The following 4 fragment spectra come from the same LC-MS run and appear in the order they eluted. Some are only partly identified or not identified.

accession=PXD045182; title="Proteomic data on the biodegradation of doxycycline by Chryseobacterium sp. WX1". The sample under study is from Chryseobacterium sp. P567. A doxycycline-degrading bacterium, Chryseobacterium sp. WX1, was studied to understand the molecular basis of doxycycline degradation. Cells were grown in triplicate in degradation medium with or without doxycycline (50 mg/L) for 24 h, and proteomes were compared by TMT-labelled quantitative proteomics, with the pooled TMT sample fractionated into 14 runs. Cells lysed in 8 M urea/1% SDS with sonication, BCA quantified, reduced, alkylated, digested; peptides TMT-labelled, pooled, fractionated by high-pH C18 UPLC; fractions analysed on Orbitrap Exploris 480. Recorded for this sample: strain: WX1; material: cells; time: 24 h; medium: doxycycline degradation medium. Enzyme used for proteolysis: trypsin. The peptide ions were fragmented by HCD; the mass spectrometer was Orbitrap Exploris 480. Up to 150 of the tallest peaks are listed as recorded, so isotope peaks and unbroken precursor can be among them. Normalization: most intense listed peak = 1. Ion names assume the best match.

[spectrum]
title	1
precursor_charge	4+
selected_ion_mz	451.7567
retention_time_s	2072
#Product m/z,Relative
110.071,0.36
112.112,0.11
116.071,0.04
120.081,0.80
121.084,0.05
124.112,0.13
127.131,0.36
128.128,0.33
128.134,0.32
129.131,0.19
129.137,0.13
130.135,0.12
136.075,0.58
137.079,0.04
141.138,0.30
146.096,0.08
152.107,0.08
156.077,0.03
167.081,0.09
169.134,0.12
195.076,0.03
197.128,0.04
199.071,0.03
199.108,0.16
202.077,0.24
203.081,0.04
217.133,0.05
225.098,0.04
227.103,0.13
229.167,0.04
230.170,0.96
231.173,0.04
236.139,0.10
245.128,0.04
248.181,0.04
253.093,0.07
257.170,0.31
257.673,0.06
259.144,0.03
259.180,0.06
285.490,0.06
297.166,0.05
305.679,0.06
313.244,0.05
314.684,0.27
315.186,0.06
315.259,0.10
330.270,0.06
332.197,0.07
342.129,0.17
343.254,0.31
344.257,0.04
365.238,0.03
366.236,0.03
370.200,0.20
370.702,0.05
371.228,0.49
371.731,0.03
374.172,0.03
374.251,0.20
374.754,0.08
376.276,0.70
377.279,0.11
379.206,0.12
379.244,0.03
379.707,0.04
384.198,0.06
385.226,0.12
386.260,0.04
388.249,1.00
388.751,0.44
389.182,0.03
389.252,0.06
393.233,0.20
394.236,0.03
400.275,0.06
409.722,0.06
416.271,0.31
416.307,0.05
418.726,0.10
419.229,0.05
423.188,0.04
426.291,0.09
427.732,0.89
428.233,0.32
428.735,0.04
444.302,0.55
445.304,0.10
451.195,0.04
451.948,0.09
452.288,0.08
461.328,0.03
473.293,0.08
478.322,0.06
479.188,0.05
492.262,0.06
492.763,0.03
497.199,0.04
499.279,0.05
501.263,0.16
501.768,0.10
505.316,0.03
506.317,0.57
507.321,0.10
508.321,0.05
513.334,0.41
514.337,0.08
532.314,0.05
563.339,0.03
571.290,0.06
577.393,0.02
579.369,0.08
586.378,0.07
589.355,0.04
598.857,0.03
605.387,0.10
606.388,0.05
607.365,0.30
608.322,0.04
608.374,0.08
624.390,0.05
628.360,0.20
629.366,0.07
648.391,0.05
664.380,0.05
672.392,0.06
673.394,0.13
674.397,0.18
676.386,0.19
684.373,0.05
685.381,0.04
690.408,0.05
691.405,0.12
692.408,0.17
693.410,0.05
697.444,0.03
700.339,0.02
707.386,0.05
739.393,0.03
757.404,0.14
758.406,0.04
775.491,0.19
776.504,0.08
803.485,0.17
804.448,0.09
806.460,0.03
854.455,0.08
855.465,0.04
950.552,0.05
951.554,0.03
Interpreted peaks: none made
Hits: unknown
Neutral mass: 1802.998 Da

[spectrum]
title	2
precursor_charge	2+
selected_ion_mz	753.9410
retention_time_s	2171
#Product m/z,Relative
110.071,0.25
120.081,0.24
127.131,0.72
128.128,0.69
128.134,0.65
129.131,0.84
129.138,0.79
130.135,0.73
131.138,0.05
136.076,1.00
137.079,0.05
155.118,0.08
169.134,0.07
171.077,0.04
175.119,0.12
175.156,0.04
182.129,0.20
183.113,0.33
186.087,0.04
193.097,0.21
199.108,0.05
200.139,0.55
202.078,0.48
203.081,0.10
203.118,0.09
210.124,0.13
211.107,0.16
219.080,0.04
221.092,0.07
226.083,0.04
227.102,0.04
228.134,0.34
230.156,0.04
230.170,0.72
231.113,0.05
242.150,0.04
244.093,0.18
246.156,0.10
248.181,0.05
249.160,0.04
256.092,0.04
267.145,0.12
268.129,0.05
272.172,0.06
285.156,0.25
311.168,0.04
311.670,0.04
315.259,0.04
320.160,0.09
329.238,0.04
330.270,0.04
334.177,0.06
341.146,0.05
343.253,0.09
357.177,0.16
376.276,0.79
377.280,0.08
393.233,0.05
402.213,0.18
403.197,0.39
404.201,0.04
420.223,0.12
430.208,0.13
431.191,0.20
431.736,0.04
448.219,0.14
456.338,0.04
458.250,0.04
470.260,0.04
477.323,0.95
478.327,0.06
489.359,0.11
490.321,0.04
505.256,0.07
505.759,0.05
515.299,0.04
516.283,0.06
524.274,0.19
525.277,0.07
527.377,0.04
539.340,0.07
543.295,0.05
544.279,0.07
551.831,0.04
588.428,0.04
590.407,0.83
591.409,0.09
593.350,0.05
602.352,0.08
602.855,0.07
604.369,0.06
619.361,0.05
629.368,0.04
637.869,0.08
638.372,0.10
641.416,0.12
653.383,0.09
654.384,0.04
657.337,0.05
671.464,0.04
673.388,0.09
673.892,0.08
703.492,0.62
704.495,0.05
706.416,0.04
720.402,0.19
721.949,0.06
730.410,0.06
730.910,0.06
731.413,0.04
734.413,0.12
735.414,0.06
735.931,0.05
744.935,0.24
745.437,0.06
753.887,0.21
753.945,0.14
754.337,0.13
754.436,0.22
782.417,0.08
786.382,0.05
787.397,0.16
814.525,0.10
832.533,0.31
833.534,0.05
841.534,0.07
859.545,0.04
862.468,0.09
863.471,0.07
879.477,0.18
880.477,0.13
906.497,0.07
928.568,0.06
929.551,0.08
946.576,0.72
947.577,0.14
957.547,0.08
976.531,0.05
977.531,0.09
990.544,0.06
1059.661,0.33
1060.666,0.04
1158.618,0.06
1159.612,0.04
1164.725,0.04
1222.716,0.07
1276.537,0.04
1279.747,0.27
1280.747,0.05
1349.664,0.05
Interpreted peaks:
- y1 +K(tmt), 376.28
- y2 +T, 477.32
- y3 +L, 590.41
- y4 +L, 703.49
- y5 +E, 832.53
- y6 +N, 946.58
- y7 +I, 1059.66
- y8 +Y, 1222.72
- y9 +G, 1279.75
- b2 +QV, 228.13
- b3 +G, 285.16
- b4 +Y, 448.22
- y5-H2O, 814.53
- y6-H2O, 928.57
- y6-NH3, 929.55
- b2-H2O, 210.12
- b2-NH3, 211.11
- b3-H2O, 267.15
- b3-NH3, 268.13
- b4-H2O, 430.21
- b4-NH3, 431.19
- b5-H2O, 543.30
- b5-NH3, 544.28
- b6-H2O, 657.34
- b7-H2O, 786.38
- a2, 200.14
- a4, 420.22
- precursor-H2O++, 744.94
- precursor++, 753.95
- internal-GY-CO, 193.10
- internal-GY, 221.09
- internal-NE-H2O, 226.08
- internal-NE, 244.09
- internal-VGY, 320.16
- internal-GYI, 334.18
- internal-INE, 357.18
- internal-INEL, 470.26
- Imm-Y, 136.08
- intact tag, 230.17
- tag reporter, 127.13
- tag reporter, 128.13
- tag reporter, 128.13
- tag reporter, 129.13
- tag reporter, 129.14
- tag reporter, 130.14
- tag reporter, 131.14
- Imm-Y isotope, 137.08
- y1 isotope, 377.28
- y2 isotope, 478.33
- y3 isotope, 591.41
- y4 isotope, 704.50
- precursor-H2O++ isotope, 745.44
- y5 isotope, 833.53
- y6 isotope, 947.58
- y7 isotope, 1060.67
- y9 isotope, 1280.75
Hits: {"QVGYINELLTK(tmt)": "99%"}
Neutral mass: 1505.867 Da | Order not shown by the fragments: Q1-V2

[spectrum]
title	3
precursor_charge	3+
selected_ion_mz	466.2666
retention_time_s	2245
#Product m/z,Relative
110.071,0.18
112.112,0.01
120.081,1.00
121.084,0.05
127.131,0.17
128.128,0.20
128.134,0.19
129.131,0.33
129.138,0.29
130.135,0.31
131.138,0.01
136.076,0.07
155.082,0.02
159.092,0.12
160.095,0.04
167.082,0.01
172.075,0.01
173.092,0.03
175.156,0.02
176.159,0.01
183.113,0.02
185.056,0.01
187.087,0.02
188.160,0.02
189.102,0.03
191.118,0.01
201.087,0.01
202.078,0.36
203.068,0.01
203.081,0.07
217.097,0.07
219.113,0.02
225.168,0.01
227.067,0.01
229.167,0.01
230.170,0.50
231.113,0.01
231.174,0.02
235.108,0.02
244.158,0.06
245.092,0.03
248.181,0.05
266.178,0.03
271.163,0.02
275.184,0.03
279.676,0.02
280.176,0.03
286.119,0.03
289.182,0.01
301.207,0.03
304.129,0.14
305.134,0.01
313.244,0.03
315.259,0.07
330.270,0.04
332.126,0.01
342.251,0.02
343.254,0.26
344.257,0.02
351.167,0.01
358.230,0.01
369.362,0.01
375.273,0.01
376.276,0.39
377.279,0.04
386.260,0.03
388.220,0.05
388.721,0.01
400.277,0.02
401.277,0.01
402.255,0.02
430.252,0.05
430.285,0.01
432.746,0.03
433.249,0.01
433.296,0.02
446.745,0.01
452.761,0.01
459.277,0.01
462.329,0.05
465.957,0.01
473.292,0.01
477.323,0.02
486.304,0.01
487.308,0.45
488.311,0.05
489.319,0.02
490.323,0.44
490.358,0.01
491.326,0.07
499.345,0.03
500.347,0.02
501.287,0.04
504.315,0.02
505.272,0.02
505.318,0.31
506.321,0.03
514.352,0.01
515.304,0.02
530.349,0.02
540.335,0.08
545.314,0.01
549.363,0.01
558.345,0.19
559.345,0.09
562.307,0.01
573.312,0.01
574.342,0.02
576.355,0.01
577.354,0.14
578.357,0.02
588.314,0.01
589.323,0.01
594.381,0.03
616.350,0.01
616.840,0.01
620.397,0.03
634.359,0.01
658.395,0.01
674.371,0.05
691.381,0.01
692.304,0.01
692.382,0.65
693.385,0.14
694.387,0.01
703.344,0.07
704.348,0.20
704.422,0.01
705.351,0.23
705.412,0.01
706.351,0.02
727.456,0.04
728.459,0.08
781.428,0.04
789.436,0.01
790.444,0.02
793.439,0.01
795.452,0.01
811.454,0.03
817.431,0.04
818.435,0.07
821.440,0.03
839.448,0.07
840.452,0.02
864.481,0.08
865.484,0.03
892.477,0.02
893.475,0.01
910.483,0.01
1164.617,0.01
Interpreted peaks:
- y1 +K(tmt), 376.28
- y2 +E(-h2o), 487.31
- y2++, 244.16
- y3 +A, 558.35
- y3++, 279.68
- y4 +F, 705.41
- b1 +(tmt)-L, 343.25
- b2 +F, 490.32
- b3 +S, 577.35
- b4 +D, 692.38
- b5 +F, 839.45
- b6 +A, 910.48
- y3-H2O, 540.34
- y3-NH3++, 271.16
- b4-H2O, 674.37
- b5-H2O, 821.44
- b6-H2O, 892.48
- a1, 315.26
- a2, 462.33
- a3, 549.36
- a5, 811.45
- internal-SD-H2O, 185.06
- internal-FA-CO, 191.12
- internal-SD, 203.07
- internal-FS-H2O, 217.10
- internal-FA, 219.11
- internal-FS, 235.11
- Imm-F, 120.08
- intact tag, 230.17
- tag reporter, 127.13
- tag reporter, 128.13
- tag reporter, 128.13
- tag reporter, 129.13
- tag reporter, 129.14
- tag reporter, 130.14
- tag reporter, 131.14
- Imm-F isotope, 121.08
- intact tag isotope, 231.17
- b1 isotope, 344.26
- y1 isotope, 377.28
- y2 isotope, 488.31
- y2 2nd isotope, 489.32
- b2 isotope, 491.33
- y3 isotope, 559.35
- b3 isotope, 578.36
- b4 isotope, 693.39
- b4 2nd isotope, 694.39
- b5 isotope, 840.45
- b6-H2O isotope, 893.48
Hits: {"(tmt)-LFSDFAE(-h2o)K(tmt)": "75%"}
Neutral mass: 1395.778 Da

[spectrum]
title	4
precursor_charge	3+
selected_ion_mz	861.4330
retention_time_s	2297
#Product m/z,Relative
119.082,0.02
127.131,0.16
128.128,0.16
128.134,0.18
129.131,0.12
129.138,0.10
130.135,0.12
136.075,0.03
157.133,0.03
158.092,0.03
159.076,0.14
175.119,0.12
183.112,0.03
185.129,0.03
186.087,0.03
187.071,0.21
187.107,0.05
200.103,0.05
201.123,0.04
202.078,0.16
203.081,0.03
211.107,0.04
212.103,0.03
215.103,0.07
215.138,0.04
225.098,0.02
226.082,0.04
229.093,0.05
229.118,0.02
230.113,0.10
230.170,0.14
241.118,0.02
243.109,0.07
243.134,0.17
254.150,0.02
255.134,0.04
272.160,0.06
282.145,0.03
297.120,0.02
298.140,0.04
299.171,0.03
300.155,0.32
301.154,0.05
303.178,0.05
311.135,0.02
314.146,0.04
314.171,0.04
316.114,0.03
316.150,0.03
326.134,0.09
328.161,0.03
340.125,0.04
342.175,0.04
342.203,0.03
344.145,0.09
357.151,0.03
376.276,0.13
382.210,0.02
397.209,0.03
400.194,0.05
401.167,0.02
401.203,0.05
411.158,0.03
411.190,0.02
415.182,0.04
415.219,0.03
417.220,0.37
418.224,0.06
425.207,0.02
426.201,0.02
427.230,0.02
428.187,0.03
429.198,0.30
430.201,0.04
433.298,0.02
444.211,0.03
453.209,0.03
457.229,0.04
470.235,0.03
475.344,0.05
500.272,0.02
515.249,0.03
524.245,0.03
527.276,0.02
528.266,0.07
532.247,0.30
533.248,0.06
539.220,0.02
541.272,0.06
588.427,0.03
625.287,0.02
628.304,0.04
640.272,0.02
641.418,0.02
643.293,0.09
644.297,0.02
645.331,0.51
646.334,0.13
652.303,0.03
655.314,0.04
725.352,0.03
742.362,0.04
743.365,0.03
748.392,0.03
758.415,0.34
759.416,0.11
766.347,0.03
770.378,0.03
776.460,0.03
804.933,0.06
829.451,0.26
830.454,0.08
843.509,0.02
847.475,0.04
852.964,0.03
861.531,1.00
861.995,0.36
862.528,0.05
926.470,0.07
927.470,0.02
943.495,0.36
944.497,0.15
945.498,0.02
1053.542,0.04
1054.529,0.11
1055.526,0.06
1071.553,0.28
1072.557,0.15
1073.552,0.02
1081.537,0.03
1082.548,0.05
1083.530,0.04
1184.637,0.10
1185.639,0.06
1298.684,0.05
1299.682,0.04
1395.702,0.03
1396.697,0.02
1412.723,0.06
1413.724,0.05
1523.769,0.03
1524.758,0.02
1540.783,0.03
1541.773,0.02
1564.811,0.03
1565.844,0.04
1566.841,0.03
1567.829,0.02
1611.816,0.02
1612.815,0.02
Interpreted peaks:
- y1 +R, 175.12
- y2 +Q, 303.18
- y3 +N, 417.22
- y4 +D, 532.25
- y5 +I, 645.33
- y6 +I, 758.42
- y7 +A, 829.45
- y8 +N, 943.50
- y9 +Q, 1071.55
- y10 +L, 1184.64
- y11 +N, 1298.68
- y12 +N, 1412.72
- y13 +Q, 1540.78
- y14 +A, 1611.82
- b2 +DA, 187.07
- b3 +I, 300.16
- b4 +E, 429.20
- b5 +V, 528.27
- b6 +D, 643.29
- b7 +V, 742.36
- y1-NH3, 158.09
- y3-NH3, 400.19
- y5-NH3, 628.30
- y8-NH3, 926.47
- y9-H2O, 1053.54
- y9-NH3, 1054.53
- y9-H2O++, 527.28
- y12-NH3, 1395.70
- y13-NH3, 1523.77
- b3-H2O, 282.15
- b4-H2O, 411.19
- b6-H2O, 625.29
- a2, 159.08
- a3, 272.16
- a4, 401.20
- a5, 500.27
- internal-AI-CO, 157.13
- internal-VT-H2O, 183.11
- internal-AI, 185.13
- internal-NA, 186.09
- internal-VD-CO, 187.11
- internal-QA, 200.10
- internal-VT, 201.12
- internal-EV-H2O, 211.11
- internal-TQ-H2O, 212.10
- internal-VD, 215.10
- internal-IE-CO, 215.14
- internal-NN, 229.09
- internal-EV, 229.12
- internal-TQ, 230.11
- internal-QN, 243.11
- internal-IE, 243.13
- internal-DVT-H2O, 298.14
- internal-NAI, 299.17
- internal-AQN, 314.15
- internal-AIE, 314.17
- internal-DVT, 316.15
- internal-EVD-H2O, 326.13
- internal-QAQ, 328.16
- internal-NNL, 342.18
- internal-IEV, 342.20
- internal-EVD, 344.15
- internal-QNN, 357.15
- internal-VDVT, 415.22
- internal-LQNA, 427.23
- internal-AQNN, 428.19
- internal-DVTQ, 444.21
- internal-IEVD, 457.23
- internal-QNNL, 470.24
- tag reporter, 127.13
- tag reporter, 128.13
- tag reporter, 128.13
- tag reporter, 129.13
- tag reporter, 129.14
- tag reporter, 130.14
- y3 isotope, 418.22
- b4 isotope, 430.20
- y4 isotope, 533.25
- b6 isotope, 644.30
- y5 isotope, 646.33
- b7 isotope, 743.37
- y6 isotope, 759.42
- y7 isotope, 830.45
- y8-NH3 isotope, 927.47
- y8 isotope, 944.50
- y8 2nd isotope, 945.50
- y9-NH3 isotope, 1055.53
- y9 isotope, 1072.56
- y9 2nd isotope, 1073.55
- y10 isotope, 1185.64
- y11 isotope, 1299.68
- y12-NH3 isotope, 1396.70
- y12 isotope, 1413.72
- y13 isotope, 1541.77
- y14 isotope, 1612.82
Hits: {"DAIEVDVTQAQNNLQNAIIDNQR": "99%"}
Neutral mass: 2581.277 Da | Order not shown by the fragments: D1-A2, T8-Q9